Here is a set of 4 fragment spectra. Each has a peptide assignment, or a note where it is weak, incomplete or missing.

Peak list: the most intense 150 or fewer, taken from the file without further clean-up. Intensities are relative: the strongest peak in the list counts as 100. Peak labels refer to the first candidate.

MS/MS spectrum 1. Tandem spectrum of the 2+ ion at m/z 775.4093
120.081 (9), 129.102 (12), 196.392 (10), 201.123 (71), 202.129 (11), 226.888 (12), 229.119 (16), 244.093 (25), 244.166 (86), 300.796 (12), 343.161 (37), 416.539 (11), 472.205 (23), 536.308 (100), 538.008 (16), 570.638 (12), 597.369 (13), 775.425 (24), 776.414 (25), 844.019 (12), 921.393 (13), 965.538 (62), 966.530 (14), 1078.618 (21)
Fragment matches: no ion series assigned
Interpretation: no reliable match

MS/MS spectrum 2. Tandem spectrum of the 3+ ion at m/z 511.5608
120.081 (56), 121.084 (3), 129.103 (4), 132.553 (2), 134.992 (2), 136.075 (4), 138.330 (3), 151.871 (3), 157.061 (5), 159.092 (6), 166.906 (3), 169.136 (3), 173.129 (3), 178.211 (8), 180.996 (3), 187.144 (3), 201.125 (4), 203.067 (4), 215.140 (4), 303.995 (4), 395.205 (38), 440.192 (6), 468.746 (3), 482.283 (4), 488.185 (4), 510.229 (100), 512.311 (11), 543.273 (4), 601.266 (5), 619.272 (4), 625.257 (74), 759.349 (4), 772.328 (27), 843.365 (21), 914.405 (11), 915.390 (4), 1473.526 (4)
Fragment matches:
- y3 +GYR, 395.21
- y5 +DN[+0.9840], 625.26
- y6 +F, 772.33
- y7 +A, 843.37
- y8 +A, 914.41
- b2 +SD, 203.07
- b6, 619.27
- b5-18, 488.19
- b6-18, 601.27
- int(TL-28), 187.14
- int(TL), 215.14
- Imm-F, 120.08
- Imm-Y, 136.08
- Imm-F 13C, 121.08
Interpretation: SDMATLAAFDN[+0.9840]GYR
Match confidence: fairly high

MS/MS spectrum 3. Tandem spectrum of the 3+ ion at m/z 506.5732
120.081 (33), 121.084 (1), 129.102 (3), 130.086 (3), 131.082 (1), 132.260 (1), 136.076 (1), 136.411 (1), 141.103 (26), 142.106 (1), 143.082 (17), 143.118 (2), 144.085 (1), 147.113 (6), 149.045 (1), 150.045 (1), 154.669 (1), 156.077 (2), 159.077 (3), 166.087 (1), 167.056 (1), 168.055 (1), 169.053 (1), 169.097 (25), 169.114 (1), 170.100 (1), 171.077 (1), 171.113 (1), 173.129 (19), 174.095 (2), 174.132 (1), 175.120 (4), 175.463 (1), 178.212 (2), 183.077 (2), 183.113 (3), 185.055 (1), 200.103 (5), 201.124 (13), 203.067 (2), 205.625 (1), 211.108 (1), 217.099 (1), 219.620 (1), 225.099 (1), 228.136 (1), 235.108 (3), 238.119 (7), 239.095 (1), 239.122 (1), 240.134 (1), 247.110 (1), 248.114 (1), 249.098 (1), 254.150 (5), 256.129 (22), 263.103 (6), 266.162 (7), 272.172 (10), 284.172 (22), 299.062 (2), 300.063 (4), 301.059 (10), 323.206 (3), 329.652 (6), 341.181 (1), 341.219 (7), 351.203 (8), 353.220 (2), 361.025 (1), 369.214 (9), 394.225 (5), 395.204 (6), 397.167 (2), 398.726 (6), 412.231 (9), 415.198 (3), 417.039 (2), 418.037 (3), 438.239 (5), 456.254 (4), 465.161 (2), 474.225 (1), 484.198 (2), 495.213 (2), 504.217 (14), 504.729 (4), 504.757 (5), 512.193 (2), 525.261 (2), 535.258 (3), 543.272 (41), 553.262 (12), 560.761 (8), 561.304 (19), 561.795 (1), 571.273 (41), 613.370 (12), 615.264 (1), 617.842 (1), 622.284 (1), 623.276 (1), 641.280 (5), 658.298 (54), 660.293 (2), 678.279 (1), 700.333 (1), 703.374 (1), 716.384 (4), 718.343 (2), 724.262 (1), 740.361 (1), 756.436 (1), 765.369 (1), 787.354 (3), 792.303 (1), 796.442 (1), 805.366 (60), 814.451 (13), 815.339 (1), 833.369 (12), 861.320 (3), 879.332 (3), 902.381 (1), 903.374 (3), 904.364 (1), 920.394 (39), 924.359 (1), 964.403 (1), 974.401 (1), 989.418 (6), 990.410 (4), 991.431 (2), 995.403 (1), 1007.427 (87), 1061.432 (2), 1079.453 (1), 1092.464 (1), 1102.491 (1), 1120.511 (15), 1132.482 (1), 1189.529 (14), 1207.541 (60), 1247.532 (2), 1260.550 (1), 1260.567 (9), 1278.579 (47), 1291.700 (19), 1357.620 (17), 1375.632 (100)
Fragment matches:
- y1 +K, 147.11
- y2 +H, 284.17
- y3 +Q, 412.23
- y4 +M, 543.27
- y5 +D, 658.30
- y5^2+, 329.65
- y6 +F, 805.37
- y7 +D, 920.39
- y8 +S, 1007.43
- y8^2+, 504.22
- y9 +L, 1120.51
- y9^2+, 560.76
- y10 +S, 1207.54
- y11 +A, 1278.58
- y12 +P, 1375.63
- b2 +AA, 143.08
- b3 +P, 240.13
- y1-18, 129.10
- y1-17, 130.09
- y2-18, 266.16
- y3-17, 395.20
- y4-18, 525.26
- y6-18, 787.35
- y7-18, 902.38
- y7-17, 903.37
- y8-18, 989.42
- y8-18^2+, 495.21
- y9-18, 1102.49
- y10-18, 1189.53
- y11-18, 1260.57
- y12-18, 1357.62
- int(AS-28), 131.08
- int(AP-28), 141.10
- int(AS), 159.08
- int(AP), 169.10
- int(SL-28), 173.13
- int(SL-18), 183.11
- int(SD-18), 185.06
- int(SL), 201.12
- int(SD), 203.07
- int(DF-28), 235.11
- int(PAS-18), 238.12
- int(PAS), 256.13
- int(DF), 263.10
- int(PASL), 369.21
- int(MQH), 397.17
- int(SDFD), 465.16
- int(DMQH), 512.19
- int(PASLSD), 571.27
- Imm-F, 120.08
- Imm-F 13C, 121.08
- int(AP-28) 13C, 142.11
- b2 13C, 144.09
- int(AP) 13C, 170.10
- int(SL-28) 13C, 174.13
- int(PAS-18) 13C, 239.12
Interpretation: AAPASLSDFDMQHK
Match confidence: high

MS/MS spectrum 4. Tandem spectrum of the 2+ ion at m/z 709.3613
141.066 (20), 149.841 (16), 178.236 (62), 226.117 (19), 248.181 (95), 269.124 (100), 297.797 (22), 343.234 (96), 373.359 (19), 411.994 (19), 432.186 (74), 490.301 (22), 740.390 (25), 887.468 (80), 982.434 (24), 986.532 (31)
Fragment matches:
- y3 +PVK, 343.23
- y4 +F, 490.30
- y6 +SY, 740.39
- y7 +F, 887.47
- y8 +V, 986.53
- b1 +[+43.0058]-P, 141.07
- b2 +Q, 269.12
- b3 +Y, 432.19
Interpretation: [+43.0058]-PQYVFSYFPVK
Match confidence: fairly high

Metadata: The study's record names Spodoptera frugiperda and Trichoplusia ni. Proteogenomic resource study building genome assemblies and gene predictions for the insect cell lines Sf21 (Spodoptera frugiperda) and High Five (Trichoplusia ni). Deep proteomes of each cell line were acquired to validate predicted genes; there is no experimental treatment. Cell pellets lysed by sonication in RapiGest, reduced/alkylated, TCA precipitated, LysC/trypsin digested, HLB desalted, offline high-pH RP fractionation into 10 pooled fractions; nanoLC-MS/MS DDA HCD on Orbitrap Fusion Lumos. Proteolytic enzyme: trypsin. These are deconvoluted peaks, so an ion of higher charge, the precursor included, can appear at its 1+ m/z.